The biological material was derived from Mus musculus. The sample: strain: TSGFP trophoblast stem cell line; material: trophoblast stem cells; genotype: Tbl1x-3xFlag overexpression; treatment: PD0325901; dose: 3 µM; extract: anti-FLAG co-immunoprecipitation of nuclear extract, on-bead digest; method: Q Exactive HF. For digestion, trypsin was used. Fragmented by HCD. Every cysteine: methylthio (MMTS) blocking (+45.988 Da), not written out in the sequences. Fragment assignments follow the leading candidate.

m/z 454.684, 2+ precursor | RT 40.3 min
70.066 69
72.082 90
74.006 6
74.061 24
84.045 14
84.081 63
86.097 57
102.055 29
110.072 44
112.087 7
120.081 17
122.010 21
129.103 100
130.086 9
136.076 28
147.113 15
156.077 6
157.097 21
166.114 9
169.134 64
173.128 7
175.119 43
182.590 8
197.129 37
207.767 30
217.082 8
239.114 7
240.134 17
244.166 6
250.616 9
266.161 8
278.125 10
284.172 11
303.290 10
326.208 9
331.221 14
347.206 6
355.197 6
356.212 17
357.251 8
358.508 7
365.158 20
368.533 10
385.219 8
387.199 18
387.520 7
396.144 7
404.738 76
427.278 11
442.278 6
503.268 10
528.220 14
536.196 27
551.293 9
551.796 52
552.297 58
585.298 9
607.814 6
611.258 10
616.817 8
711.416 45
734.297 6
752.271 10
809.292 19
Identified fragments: [(175.119, "y1 +R"), (387.199, "y3 +PD"), (536.196, "y4 +C"), (752.271, "y6 +SE"), (809.292, "y7 +G"), (157.097, "b2 +VG"), (396.144, "y7-H2O 2+"), (129.103, "a2"), (70.066, "imm P"), (72.082, "imm V"), (84.045, "imm E-H2O"), (102.055, "imm E"), (112.087, "imm R-NH3")]
Assignment: VGSECPDR
Certainty: very strong, 98%
Modifications: only the fixed ones
Chemical formula: C34H57N11O14S2
Monoisotopic mass: 907.3528 Da
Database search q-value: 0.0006
Species: Mus musculus
Observed mass: 907.353 Da
Residues the ladder does not order: S3-E4, P6-D7